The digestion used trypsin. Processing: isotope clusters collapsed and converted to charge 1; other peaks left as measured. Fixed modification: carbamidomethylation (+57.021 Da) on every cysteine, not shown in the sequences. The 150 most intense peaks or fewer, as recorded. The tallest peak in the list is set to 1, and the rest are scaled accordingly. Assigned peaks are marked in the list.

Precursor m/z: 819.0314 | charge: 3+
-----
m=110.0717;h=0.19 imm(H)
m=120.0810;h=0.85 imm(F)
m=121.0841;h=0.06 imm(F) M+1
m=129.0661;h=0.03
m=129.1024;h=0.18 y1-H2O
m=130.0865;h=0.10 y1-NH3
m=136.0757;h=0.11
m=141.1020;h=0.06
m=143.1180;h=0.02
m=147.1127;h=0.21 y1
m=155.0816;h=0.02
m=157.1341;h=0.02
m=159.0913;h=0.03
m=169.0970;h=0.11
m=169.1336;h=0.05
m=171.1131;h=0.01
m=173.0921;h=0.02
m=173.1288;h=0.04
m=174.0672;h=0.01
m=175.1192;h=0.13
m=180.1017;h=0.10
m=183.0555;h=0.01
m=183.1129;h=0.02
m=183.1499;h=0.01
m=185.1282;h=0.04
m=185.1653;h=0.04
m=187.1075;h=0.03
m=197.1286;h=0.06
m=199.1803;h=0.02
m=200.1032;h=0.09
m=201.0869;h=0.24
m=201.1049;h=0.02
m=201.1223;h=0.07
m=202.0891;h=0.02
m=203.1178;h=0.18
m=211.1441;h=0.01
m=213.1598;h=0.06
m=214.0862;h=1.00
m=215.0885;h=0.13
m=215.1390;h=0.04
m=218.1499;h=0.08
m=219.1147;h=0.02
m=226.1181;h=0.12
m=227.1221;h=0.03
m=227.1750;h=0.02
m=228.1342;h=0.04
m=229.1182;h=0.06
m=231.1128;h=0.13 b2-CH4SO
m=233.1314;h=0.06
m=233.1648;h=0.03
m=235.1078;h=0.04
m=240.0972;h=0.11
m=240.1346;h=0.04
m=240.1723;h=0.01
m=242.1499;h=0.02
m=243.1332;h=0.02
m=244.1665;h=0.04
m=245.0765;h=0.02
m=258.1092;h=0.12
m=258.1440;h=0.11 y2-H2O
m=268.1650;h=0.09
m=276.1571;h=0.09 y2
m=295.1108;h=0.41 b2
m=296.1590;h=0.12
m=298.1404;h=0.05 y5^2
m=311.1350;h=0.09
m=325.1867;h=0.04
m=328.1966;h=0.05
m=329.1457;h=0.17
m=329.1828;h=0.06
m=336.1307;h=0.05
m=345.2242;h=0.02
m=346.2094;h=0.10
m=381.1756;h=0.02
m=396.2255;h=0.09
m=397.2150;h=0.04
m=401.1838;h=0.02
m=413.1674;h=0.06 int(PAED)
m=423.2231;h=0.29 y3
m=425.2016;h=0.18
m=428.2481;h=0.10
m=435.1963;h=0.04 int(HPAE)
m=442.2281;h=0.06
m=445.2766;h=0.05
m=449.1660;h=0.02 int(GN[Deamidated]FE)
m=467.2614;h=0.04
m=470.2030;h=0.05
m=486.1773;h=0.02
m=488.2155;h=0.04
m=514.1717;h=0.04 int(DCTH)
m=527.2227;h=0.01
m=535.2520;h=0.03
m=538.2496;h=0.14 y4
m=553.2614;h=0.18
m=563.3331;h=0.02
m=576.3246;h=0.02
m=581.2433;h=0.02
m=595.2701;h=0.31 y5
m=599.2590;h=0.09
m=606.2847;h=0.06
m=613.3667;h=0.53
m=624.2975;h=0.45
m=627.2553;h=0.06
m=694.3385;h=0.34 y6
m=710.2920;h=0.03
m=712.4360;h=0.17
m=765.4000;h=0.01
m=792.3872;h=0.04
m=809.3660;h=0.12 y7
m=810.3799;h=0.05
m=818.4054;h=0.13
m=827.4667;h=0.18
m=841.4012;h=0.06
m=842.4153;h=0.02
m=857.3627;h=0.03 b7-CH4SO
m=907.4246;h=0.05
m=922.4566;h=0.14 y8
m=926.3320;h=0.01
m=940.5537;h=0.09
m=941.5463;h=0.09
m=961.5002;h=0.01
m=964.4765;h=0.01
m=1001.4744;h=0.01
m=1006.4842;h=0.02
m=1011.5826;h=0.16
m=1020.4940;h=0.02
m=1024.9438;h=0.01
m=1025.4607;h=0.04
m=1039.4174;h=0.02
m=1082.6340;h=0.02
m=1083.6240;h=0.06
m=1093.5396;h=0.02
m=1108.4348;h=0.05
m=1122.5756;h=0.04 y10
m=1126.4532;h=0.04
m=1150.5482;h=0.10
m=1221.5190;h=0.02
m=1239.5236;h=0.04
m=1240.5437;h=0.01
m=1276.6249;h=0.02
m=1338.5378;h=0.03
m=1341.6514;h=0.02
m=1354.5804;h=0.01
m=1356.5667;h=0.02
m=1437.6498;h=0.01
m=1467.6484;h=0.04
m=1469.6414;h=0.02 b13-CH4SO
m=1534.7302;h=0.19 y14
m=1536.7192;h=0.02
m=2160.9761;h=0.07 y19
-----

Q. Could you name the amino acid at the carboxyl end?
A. K, that is, lysine.

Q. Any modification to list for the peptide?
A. Yes, it has oxidation on M2 and deamidation on N18.

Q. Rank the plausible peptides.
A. FM[Oxidation]IDCTHPAEDSILDVGN[Deamidated]FEK (confidence 99%)